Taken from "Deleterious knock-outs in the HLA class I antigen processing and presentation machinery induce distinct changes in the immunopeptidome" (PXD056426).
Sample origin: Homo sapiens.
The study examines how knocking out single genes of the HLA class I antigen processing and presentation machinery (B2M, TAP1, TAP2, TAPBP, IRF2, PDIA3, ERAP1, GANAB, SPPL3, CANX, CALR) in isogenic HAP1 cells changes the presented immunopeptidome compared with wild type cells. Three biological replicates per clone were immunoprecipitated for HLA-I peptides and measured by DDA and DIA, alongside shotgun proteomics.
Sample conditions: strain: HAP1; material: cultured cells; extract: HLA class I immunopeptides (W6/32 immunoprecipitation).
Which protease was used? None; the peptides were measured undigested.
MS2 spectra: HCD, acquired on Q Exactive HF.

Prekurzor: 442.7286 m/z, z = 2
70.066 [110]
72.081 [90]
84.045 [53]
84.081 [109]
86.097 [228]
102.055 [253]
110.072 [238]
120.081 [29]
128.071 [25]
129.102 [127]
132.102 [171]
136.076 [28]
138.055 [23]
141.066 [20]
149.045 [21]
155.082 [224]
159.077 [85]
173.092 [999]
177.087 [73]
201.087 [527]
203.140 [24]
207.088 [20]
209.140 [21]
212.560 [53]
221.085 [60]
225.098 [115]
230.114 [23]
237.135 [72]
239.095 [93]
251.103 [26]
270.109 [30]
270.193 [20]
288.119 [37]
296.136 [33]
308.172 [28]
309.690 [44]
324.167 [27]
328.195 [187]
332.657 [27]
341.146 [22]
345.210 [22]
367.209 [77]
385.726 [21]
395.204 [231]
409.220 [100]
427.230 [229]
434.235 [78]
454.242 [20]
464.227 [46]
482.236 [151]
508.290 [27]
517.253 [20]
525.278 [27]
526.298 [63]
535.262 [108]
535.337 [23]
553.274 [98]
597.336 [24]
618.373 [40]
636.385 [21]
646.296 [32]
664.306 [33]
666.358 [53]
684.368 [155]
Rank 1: AEASVHLSA (moderate); alternatively AESAVHLSA (very weak)
Two adjacent residues could be the other way round.
Measured neutral mass: 883.443 Da
Ions assigned for the first candidate: 72.081 (V immonium); 84.045 (E-H2O immonium); 86.097 (L/I immonium); 102.055 (E immonium); 110.072 (H immonium); 159.077 (y2-H2O); 173.092 (a2); 177.087 (y2); 201.087 (b2); 209.140 (VH-CO internal); 237.135 (VH internal); 270.109 (EAS-H2O internal); 288.119 (EAS internal); 324.167 (SVH internal); 341.146 (b4-H2O); 395.204 (ASVH internal); 409.220 (y4-H2O); 427.230 (y4); 508.290 (y5-H2O); 526.298 (y5); 666.358 (y7-H2O); 684.368 (y7)